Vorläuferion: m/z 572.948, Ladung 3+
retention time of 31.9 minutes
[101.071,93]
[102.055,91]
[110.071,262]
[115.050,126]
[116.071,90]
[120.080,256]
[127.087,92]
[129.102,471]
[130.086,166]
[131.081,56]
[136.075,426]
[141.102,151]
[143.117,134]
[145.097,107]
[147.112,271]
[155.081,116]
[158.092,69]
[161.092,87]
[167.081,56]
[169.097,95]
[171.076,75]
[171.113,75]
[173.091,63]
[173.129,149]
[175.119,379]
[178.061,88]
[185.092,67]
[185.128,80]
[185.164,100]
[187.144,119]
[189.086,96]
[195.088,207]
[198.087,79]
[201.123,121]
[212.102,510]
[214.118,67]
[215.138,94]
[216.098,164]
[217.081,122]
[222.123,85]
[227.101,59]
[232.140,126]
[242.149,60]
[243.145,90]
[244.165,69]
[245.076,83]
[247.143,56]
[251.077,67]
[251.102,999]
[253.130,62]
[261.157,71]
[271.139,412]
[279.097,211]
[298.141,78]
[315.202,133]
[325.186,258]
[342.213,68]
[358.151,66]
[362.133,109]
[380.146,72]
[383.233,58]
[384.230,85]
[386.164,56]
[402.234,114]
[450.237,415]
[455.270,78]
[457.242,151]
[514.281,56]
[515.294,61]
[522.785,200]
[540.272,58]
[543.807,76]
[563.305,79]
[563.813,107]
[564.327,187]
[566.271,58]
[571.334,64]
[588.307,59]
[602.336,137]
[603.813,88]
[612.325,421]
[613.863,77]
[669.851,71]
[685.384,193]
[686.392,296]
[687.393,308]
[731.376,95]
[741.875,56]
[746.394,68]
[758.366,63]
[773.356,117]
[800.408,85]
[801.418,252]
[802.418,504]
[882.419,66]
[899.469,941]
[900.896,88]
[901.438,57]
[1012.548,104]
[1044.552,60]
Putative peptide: DYTNPNLPAEQK[GG]GR
Probability: 0.99
PTMs: a diglycine remnant of ubiquitin on K12
Chemical formula: C72H113N23O26
Calculated mass: 1715.8227 Da
Bonds covered: 10 of 13
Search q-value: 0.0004
Observed mass: 1715.822 Da
Order not shown by the fragments: D1-Y2, P5-N6, Q11-K12
Peak identities: 101.07 [imm Q], 102.06 [imm E], 136.08 [imm Y], 158.09 [y1-NH3], 175.12 [y1], 232.14 [y2], 251.10 [a2], 279.10 [b2], 298.14 [int PAE], 325.19 [int PNL], 362.13 [b3-H2O], 380.15 [b3], 450.24 [y7^2], 602.34 [y4], 603.81 [y10-NH3^2], 612.33 [y10^2], 731.38 [y5], 802.42 [y6], 899.47 [y7], 1012.55 [y8]

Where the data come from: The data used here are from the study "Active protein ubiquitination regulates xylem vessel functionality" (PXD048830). Species of origin: Arabidopsis thaliana. Recorded for this sample: material: seedling; treatment: dexamethasone (DEX); dose: 10 uM; time: 6 h; medium: Murashige and Skoog medium; extract: ubiquitin remnant (K-ε-GG) peptide immunoprecipitation. Peptides were generated by digestion with trypsin. MS/MS on Q Exactive Plus, fragmentation by HCD.